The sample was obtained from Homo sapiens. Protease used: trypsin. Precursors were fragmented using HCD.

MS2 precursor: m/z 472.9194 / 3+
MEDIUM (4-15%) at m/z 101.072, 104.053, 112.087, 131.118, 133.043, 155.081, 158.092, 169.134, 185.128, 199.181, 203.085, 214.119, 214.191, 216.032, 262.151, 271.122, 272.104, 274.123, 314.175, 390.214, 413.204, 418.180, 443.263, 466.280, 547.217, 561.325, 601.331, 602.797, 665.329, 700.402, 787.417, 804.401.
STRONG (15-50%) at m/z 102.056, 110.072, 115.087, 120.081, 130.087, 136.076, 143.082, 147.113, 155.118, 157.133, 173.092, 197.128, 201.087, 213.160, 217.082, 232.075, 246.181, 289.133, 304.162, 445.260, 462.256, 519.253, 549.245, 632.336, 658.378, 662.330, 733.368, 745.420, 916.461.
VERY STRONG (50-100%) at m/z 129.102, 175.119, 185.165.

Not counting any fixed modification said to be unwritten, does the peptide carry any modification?
Yes: carbamidomethylation on C3.

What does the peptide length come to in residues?
The peptide is 12 residues long.

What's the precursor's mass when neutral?
That works out to 1415.736 Da: (m/z − 1.00728) × 3.

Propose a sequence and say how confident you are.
{"VIC[Carbamidomethyl]KEEPVSEVK": "high, 99%"}

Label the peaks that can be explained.
147.113 y_1, 246.181 y_2, 462.256 y_4, 561.325 y_5, 658.378 y_6, 787.417 y_7, 916.461 y_8, 602.797 y_10^2, 213.160 b_2, 129.102 y_1-H2O, 130.087 y_1-NH3, 185.165 a_2, 413.204 internal-EPVS, 547.217 internal-C[Carbamidomethyl]KEE, 102.056 immonium E, 133.043 immonium C(cam)

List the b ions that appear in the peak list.
b2.

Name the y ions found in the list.
y1, y2, y4, y5, y6, y7, y8 and y10.

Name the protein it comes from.
Formin-binding protein 4 (FNBP4, Q8N3X1), residues 345 to 356.